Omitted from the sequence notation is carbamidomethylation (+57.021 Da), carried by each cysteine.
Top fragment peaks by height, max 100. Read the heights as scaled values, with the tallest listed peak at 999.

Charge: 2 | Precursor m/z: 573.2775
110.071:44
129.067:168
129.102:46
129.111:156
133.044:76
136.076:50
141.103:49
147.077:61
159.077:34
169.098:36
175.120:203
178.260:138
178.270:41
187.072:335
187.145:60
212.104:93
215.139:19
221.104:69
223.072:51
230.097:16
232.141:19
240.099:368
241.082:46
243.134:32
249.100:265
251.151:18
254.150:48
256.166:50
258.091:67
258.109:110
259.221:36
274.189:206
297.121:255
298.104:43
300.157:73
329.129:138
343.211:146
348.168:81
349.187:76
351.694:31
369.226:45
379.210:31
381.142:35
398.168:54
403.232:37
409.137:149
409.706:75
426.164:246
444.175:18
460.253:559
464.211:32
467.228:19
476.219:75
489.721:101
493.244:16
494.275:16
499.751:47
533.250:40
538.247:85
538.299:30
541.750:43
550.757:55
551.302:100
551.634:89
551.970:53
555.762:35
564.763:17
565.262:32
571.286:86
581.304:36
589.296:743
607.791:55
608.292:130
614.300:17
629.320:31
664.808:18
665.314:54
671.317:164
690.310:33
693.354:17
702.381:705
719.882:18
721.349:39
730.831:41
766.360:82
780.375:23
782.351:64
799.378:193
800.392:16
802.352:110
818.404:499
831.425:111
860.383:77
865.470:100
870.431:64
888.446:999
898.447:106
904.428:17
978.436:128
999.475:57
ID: EQGEIEGEVR
Probability: 99%
Modified residues: none
Molecular formula: C46H76N14O20
Theoretical neutral mass: 1144.5360 Da
Matched intensity: 50%
Backbone bonds with an ion: 8 of 9
Residues the ladder does not order: E1-Q2
Fragment assignments: {"y1": 175.120, "y2": 274.189, "y3": 403.232, "y4": 460.253, "y5": 589.296, "y6": 702.381, "y6(2+)": 351.694, "y7": 831.425, "y8": 888.446, "b2": 258.109, "b4": 444.175, "y5-18": 571.286, "y8-18": 870.431, "y9-17": 999.475, "y9-18(2+)": 499.751, "b2-18": 240.099, "b2-17": 241.082, "b3-18": 297.121, "b3-17": 298.104, "b4-18": 426.164, "precursor-17(2+)": 564.763, "internal GE-28": 159.077, "internal GE": 187.072, "internal EI-28": 215.139, "internal EI": 243.134, "internal GEI": 300.157}

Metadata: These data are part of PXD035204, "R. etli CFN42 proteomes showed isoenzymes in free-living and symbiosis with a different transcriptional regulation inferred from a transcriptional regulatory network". The biological source of the sample is Rhizobium etli CFN 42. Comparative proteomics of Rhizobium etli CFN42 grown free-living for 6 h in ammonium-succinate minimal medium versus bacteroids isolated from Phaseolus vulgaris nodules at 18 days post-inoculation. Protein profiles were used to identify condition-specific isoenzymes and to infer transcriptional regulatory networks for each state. The sample: strain: CFN42; material: bacteroids from root nodules; setting: symbiosis with Phaseolus vulgaris; time: 18 days post-inoculation. Peptides were generated by digestion with trypsin. Instrument: LTQ; fragmentation: HCD.